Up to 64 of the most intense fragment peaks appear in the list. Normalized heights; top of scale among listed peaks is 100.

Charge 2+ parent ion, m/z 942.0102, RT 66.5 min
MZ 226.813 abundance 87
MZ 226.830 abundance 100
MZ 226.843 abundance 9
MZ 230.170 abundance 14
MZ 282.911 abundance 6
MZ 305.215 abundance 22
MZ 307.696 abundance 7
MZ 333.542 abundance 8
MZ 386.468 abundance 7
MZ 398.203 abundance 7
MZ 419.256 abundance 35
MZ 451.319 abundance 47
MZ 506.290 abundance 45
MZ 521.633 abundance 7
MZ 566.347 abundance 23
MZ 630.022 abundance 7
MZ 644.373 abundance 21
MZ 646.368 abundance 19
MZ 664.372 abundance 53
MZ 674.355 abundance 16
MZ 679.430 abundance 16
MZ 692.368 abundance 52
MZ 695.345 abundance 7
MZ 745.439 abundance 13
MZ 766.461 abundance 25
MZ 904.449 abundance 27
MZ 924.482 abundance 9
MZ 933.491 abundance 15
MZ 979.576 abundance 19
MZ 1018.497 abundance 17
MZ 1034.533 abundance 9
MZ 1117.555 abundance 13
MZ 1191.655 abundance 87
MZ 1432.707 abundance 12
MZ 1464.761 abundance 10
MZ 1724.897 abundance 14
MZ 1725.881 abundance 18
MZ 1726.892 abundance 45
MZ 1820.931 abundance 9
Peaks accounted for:
y1 +K(tmtpro): 451.319
y2 +D: 566.347
y3 +L: 679.430
y4 +S: 766.461
y6 +NV: 979.576
y8 +PD: 1191.655
y10 +SW: 1464.761
b1 +(tmtpro)-N: 419.256
b2 +S: 506.290
b3 +W: 692.368
b5 +PD: 904.449
b6 +N: 1018.497
b7 +V: 1117.555
b10 +SLD: 1432.707
b3-H2O: 674.355
a3: 664.372
precursor-NH3²⁺: 933.491
intact tag: 305.215
ID: (tmtpro)-NSWPDNVSLDK(tmtpro)
Conf.: confident
Runners-up: none found
Modifications: a TMTpro tag on the N-terminus and a TMTpro tag on K11; Elemental formula: C71[13C]14H133N17[15N]4O26; Monoisotopic mass: 1882.0082 Da; Cleavages seen: 9 of 10; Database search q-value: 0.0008; Specificity: one end was not made by the enzyme

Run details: For digestion, trypsin was used. Mass spectrometer used: Orbitrap Fusion Lumos.